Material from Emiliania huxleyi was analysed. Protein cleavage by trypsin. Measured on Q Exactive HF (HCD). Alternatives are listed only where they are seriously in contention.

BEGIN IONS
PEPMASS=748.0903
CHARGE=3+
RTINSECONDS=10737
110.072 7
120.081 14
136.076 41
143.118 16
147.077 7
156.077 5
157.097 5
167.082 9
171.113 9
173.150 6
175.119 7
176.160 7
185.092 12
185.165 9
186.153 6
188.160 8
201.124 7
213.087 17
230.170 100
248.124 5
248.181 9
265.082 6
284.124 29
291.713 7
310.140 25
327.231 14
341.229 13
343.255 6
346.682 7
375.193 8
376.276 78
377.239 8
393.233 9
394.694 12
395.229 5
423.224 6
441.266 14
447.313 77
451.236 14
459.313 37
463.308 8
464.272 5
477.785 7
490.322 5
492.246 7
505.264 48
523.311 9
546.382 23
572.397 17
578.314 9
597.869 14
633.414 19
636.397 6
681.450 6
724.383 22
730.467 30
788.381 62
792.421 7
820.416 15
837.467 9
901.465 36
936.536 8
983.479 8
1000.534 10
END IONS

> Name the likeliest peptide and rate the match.
[+229.1629]-M[+15.9949]GAPADLVIGIDNPSVAK[+229.1629] (confident)

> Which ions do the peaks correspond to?
  230.170 tag ion
  284.124 internal PAD
  376.276 y1
  441.266 b3-CH4SO
  447.313 y2
  505.264 b3
  546.382 y3
  633.414 y4
  724.383 b6-CH4SO
  730.467 y5
  788.381 b6
  837.467 b7-CH4SO
  901.465 b7
  936.536 b8-CH4SO
  1000.534 b8

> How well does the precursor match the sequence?
The error is +2.1 ppm, given a calculated m/z of 748.0888.